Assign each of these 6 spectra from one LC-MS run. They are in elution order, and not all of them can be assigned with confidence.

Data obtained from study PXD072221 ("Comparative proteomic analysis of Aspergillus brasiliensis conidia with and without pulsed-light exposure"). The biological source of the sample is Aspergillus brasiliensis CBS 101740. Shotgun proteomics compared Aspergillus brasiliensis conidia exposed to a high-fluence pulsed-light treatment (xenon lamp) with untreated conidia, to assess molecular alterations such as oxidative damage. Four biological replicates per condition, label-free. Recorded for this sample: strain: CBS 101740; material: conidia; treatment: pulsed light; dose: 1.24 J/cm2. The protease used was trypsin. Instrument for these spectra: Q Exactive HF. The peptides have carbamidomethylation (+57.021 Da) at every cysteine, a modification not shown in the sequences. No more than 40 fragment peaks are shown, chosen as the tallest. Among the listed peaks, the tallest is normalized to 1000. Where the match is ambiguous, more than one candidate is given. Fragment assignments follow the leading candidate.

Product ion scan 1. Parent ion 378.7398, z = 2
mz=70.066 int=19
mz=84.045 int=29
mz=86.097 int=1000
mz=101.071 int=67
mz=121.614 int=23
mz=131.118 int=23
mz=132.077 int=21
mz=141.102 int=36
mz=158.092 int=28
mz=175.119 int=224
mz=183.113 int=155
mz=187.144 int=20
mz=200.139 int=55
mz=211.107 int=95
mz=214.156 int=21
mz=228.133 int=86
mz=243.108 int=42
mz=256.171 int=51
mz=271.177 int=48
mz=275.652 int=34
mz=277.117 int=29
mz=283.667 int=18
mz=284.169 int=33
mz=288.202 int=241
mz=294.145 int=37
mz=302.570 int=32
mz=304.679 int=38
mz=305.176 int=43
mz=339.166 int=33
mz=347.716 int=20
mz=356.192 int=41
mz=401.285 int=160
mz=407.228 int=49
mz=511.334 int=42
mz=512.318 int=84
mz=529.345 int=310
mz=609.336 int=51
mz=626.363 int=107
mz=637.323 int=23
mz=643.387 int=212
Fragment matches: none made
Possible identities: not identified
Neutral mass: 755.465 Da

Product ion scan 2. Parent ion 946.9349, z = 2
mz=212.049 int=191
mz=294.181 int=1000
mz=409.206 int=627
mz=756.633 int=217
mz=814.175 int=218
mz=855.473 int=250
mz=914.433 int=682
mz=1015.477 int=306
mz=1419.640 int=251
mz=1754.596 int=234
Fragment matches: 294.181 -> y2, 409.206 -> y3, 914.433 -> p-CH4SO^2, 1015.477 -> y9
Possible identities: {"KAM[Oxidation]CEQLGSEAYVDFK selected as M+1": 0.60}
Neutral mass: 1891.855 Da (M+1 peak)

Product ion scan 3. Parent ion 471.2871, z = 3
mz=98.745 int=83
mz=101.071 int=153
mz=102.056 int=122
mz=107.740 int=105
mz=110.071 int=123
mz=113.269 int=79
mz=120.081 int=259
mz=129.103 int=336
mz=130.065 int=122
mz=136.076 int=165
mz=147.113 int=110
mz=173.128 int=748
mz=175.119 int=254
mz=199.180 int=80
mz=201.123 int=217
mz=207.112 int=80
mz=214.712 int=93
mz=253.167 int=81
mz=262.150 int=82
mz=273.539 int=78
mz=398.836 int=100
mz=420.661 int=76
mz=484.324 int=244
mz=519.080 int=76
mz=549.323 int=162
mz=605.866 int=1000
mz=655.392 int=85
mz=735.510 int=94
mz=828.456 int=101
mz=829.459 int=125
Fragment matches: 102.056 -> immonium E, 173.128 -> a2, 175.119 -> y1, 201.123 -> b2, 549.323 -> y10^2, 605.866 -> y11^2, 828.456 -> y8, 829.459 -> y8 13C
Possible identities: {"TVILRPGLISGER selected as M+1": 0.90}
Modified residues: none; Cleavages seen: 4 of 12; Protein's organism: Aspergillus brasiliensis; Neutral mass: 1410.839 Da (M+1 peak)

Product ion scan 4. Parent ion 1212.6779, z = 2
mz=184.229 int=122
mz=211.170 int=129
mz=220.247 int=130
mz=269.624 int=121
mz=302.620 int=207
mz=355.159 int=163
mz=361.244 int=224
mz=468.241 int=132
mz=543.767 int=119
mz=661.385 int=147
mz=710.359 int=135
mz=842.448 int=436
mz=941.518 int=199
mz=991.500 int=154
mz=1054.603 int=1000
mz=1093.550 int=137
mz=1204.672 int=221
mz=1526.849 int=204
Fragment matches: 355.159 -> int(PQE), 361.244 -> y3, 468.241 -> int(LPQE), 661.385 -> y6, 842.448 -> b7, 941.518 -> b8, 1054.603 -> b9
Possible identities: {"RVVTWAD[Methyl]VLPQEIIENSVTIK": 0.25, "R[Methyl]VVTWADVLPQEIIENSVTIK": 0.15}
Localization is not certain.
Neutral mass: 2423.341 Da

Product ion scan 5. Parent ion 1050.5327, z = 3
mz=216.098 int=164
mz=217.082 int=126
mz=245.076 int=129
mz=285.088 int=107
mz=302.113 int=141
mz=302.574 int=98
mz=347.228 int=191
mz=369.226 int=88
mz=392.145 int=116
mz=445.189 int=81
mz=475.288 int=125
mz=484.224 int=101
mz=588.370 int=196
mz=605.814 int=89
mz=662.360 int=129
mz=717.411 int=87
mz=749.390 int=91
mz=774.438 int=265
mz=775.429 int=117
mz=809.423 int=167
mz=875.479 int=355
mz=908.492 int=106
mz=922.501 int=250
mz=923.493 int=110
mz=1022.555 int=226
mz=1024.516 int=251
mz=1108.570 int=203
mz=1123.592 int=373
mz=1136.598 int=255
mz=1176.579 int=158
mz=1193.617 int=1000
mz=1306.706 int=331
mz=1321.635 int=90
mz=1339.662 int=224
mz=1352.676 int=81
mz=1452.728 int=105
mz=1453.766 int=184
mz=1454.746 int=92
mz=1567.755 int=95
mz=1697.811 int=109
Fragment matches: 1352.676 -> y22-NH3^2, 1453.766 -> b14, 1567.755 -> y12
Possible identities: {"DIAGAIYPVLEDVPQFEM[Oxidation]NLDLMLRNR selected as M+1": 0.15, "DIAGAIYPVLEDVPQFEMNLDLM[Oxidation]LRNR selected as M+1": 0.15, "QM[Oxidation]AAIHVEEQIASLSIFNGRYAVEEISK": 0.05}
Neutral mass: 3148.576 Da (M+1 peak)

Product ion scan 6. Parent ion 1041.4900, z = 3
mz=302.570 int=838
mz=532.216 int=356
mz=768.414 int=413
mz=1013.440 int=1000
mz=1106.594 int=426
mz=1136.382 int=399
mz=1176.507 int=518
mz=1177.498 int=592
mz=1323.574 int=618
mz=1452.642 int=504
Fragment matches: 1013.440 -> y8, 1176.507 -> y9, 1323.574 -> y10, 1452.642 -> y11
Possible identities: {"LQEDDLVDIGVDGSLVEFYPNFEGYMR selected as M+2": 0.60}
Neutral mass: 3121.448 Da (M+2 peak)